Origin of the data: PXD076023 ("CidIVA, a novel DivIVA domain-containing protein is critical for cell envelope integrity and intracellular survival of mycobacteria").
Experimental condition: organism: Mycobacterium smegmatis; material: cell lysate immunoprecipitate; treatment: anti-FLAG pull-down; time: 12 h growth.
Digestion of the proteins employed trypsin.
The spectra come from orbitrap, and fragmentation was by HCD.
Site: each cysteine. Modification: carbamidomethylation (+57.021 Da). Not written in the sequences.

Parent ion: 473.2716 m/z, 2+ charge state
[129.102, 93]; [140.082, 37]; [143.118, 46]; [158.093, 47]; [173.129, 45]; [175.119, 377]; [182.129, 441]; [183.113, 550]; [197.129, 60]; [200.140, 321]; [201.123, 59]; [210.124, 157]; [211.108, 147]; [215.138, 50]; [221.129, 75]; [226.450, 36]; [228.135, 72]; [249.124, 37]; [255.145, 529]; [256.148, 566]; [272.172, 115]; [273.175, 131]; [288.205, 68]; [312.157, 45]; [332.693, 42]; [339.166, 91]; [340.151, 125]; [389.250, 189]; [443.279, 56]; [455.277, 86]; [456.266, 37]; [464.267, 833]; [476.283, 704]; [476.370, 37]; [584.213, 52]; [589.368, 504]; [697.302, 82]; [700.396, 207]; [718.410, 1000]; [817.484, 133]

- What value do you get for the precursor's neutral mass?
  Applying (m/z − 1.00728) × 2 yields 944.529 Da.

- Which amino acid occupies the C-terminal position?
  The residue is arginine (R).

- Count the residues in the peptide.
  Residues: 8.

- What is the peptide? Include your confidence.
  QVELSTIR 99%

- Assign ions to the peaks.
  158.09: y1-NH3 | 173.13: int(LS-CO) | 175.12: y1 | 183.11: int(LS-H2O) | 197.13: int(TI-H2O) | 200.14: a2 | 201.12: int(LS) | 210.12: b2-H2O | 211.11: b2-NH3 | 215.14: int(TI) | 228.14: b2 | 288.21: y2 | 339.17: b3-H2O | 340.15: b3-NH3 | 389.25: y3 | 464.27: p-H2O²⁺ | 476.28: y4 | 589.37: y5 | 700.40: y6-H2O | 718.41: y6 | 817.48: y7